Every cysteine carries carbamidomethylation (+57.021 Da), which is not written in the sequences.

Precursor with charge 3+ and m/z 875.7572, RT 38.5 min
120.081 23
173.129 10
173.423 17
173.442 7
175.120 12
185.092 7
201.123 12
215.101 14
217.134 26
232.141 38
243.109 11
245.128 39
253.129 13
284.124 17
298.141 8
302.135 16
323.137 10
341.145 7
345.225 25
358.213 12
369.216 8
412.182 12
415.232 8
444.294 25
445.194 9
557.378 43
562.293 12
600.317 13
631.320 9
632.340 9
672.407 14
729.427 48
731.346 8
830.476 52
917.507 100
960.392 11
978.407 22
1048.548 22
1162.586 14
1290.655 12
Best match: VDSLEDDGFPFIGANMSTGDIVIGR [very strong, 99%]
Chemical formula: C114H177N29O40S | Monoisotopic mass: 2624.2428 Da | Error: +2.6 ppm | Matched intensity: 83% | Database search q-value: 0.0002 | Neutral mass: 2624.250 Da | Order not shown by the fragments: V1-D2, L4-F9, P10-I12, G13-A14
Fragment assignments:
Imm-F: 120.081
int. SL-CO: 173.129
y1: 175.120
int. SL: 201.123
b2: 215.101
int. FP-CO: 217.134
y2: 232.141
int. GAN: 243.109
int. FP: 245.128
b3-H2O: 284.124
b3: 302.135
y3: 345.225
int. PFI: 358.213
int. PFIG: 415.232
y4: 444.294
int. DSLE: 445.194
y5: 557.378
int. PFIGAN: 600.317
y6: 672.407
y7: 729.427
y8: 830.476
y9: 917.507
b9-H2O: 960.392
b9: 978.407
y10: 1048.548
y11: 1162.586
y13: 1290.655

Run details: Sampled organism(s): Arabidopsis thaliana. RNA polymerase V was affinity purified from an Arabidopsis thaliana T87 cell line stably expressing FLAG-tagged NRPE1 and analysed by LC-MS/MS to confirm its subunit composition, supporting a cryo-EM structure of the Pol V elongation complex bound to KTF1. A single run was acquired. The sample: strain: T87 cell line; material: cultured cells; genotype: stably expressing 3xFLAG-10xHis-NRPE1 and GFP; extract: anti-FLAG affinity purified Pol V complex; medium: JPL3 medium. The enzyme used for digestion was trypsin. The spectra come from Q Exactive, and fragmentation was by HCD.